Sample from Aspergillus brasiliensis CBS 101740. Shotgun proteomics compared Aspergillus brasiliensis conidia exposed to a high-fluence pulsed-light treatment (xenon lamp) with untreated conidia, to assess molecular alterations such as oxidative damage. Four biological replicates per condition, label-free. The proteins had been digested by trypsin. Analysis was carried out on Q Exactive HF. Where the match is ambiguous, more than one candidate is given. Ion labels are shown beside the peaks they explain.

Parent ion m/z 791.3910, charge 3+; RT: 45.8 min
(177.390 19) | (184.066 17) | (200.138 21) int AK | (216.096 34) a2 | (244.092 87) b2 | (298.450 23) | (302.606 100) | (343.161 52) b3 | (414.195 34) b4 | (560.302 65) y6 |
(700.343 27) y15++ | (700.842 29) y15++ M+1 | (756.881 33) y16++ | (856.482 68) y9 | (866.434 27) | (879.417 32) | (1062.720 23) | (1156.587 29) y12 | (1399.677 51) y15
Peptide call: NEVAVEFALGGEGNEPAKPAGSTK (very likely, 90%)
Chemical formula: C102H162N28O37
Calculated mass: 2371.1656 Da
Error: -6.1 ppm
Share of listed intensity explained: 69%
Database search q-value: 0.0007
Species: Aspergillus brasiliensis
Observed mass: 2371.151 Da
Order not fixed by the main ion series: N1-E2, V5-A8, G10-E12, G13-E15, P16-K18, P19-K24